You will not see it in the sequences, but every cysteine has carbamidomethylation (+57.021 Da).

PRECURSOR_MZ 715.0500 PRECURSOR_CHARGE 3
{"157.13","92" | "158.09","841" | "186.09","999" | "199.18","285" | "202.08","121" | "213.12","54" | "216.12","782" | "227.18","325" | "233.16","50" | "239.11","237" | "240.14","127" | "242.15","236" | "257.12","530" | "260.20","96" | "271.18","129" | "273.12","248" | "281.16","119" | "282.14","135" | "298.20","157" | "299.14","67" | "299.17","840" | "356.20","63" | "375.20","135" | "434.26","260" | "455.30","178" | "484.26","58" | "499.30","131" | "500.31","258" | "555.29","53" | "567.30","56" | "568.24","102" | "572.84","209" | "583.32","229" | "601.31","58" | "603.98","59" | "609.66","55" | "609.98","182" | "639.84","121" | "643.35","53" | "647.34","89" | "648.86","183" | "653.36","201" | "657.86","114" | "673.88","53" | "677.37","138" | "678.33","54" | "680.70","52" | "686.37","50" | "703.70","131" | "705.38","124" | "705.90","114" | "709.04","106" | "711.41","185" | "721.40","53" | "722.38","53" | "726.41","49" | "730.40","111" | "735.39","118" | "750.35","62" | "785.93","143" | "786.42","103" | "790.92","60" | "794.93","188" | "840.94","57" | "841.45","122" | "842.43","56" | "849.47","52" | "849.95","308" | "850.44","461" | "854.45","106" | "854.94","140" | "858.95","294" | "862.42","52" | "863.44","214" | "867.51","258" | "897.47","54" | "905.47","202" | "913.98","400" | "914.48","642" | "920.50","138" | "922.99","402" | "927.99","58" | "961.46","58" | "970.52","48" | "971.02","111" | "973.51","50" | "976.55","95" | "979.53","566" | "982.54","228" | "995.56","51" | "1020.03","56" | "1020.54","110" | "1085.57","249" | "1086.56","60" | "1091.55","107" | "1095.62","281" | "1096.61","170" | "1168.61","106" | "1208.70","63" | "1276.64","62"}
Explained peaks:
  257.12 y2 +HT
  356.20 y3 +V
  484.26 y4 +Q
  583.32 y5 +V
  711.41 y6 +K
  867.51 y8 +GV
  434.26 y8++
  982.54 y9 +D
  1095.62 y10 +I
  1208.70 y11 +I
  730.40 y13++ +NH
  794.93 y14++ +E
  858.95 y15++ +Q
  922.99 y16++ +Q
  979.53 y17++ +L
  653.36 y17+++
  186.09 b2 +NA
  299.17 b3 +L
  555.29 b5 +QQ
  1276.64 b11
  239.11 y2-H2O
  721.40 y13-H2O++
  785.93 y14-H2O++
  786.42 y14-NH3++
  849.95 y15-H2O++
  850.44 y15-NH3++
  913.98 y16-H2O++
  914.48 y16-NH3++
  970.52 y17-H2O++
  971.02 y17-NH3++
  281.16 b3-H2O
  282.14 b3-NH3
  158.09 a2
  271.18 a3
  709.04 parent-H2O+++
  199.18 internal II-CO
  227.18 internal II
  242.15 internal LQ
  455.30 internal VKVQ
Possible sequences:
* NALQQENHIIDGVKVQVHT - 99%
Modified residues: none
Elemental formula: C92H151N29O30
Error: +4.7 ppm
Protein match: SRA stem-loop-interacting RNA-binding protein, mitochondrial (SLIRP, Q9GZT3)
Protein positions: 75-93
Neutral mass: 2142.128 Da

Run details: Sample: Homo sapiens. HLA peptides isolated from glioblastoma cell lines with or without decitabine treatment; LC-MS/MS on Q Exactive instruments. Which fragmentation method? HCD.